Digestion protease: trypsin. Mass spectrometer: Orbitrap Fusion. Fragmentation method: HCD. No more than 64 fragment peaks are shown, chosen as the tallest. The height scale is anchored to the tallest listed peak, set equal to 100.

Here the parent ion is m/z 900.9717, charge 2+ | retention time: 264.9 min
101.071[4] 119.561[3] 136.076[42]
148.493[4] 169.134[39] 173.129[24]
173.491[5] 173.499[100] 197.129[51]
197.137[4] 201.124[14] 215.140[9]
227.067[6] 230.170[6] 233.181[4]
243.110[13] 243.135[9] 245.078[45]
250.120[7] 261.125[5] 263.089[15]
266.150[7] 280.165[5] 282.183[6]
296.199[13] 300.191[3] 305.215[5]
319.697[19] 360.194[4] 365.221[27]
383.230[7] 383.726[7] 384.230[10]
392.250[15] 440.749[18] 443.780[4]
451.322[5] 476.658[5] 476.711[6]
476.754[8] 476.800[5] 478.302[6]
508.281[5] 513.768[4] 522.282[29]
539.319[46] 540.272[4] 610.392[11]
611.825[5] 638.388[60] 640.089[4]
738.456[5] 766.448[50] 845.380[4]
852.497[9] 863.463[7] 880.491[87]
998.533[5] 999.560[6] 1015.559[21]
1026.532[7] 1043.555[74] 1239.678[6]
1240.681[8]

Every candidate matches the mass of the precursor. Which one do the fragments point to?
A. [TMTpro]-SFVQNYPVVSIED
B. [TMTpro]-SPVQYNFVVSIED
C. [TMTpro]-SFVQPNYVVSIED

A, which is [TMTpro]-SFVQNYPVVSIED. For the b and y ions, the match counts are 8 for A, 3 for B and 6 for C.

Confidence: 0.99
Peaks accounted for:
* 263.089 = y_2
* 392.250 = b_1
* 539.319 = b_2
* 638.388 = b_3
* 766.448 = b_4
* 880.491 = b_5
* 1043.555 = b_6
* 1239.678 = b_8
* 245.078 = y_2-H2O
* 863.463 = b_5-NH3
* 1026.532 = b_6-NH3
* 610.392 = a_3
* 738.456 = a_4
* 852.497 = a_5
* 1015.559 = a_6
* 169.134 = int PV-CO
* 173.129 = int SI-CO
* 197.129 = int PV
* 201.124 = int SI
* 215.140 = int IE-CO
* 243.110 = int QN
* 243.135 = int IE
* 261.125 = int YP
* 282.183 = int VSI-H2O
* 296.199 = int PVV
* 300.191 = int VSI
* 360.194 = int YPV
* 383.230 = int PVVS
* 101.071 = immonium Q
* 136.076 = immonium Y
* 305.215 = intact tag
* 1240.681 = b_8 M+1